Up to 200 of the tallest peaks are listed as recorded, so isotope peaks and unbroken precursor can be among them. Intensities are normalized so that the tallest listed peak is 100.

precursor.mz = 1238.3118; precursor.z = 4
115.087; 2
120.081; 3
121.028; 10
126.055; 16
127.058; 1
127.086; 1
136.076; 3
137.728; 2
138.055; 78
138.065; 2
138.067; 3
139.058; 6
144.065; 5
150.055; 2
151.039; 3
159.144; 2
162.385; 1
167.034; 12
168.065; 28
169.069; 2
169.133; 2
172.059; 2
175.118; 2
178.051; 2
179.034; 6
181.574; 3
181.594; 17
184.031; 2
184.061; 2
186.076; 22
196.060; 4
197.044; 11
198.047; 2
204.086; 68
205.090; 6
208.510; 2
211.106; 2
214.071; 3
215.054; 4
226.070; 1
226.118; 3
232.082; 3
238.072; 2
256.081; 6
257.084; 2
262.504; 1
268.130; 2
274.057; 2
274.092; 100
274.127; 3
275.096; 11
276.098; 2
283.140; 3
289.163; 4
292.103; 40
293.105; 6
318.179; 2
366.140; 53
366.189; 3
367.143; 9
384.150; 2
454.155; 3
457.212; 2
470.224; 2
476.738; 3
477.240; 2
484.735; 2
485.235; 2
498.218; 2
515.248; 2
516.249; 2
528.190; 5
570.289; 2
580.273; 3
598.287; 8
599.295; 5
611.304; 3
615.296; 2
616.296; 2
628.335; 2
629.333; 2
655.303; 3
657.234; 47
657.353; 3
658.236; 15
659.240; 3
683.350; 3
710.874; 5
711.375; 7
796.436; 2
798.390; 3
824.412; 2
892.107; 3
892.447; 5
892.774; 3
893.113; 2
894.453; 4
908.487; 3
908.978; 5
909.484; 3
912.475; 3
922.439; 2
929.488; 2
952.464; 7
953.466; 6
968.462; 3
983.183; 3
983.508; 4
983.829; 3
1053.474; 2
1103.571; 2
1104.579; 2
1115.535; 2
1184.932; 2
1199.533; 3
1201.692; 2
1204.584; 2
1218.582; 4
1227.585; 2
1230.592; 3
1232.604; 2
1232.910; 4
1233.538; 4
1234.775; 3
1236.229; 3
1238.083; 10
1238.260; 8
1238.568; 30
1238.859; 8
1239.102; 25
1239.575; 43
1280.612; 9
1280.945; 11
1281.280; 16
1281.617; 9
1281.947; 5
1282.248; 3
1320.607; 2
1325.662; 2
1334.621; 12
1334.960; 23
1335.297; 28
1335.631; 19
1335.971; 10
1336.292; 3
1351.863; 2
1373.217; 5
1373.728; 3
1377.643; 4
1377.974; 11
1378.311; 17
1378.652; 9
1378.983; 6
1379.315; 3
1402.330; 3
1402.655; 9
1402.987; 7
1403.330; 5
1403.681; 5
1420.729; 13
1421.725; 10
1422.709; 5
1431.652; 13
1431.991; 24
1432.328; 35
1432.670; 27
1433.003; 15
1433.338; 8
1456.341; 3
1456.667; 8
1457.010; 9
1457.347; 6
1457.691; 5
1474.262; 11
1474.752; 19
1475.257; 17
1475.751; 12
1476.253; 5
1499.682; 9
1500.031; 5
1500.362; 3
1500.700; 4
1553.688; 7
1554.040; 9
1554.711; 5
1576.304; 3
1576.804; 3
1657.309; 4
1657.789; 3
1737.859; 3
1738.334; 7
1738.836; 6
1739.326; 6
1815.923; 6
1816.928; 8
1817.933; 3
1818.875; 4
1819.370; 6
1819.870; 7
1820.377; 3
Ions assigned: nothing assigned
Candidates: no confident match

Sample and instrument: This one is from Homo sapiens. Sample conditions: material: sural nerve tissue, fresh frozen; extract: 8 M urea, Bioruptor sonication. Digestion was done with trypsin. MS instrument: Orbitrap Eclipse | fragmentation: HCD.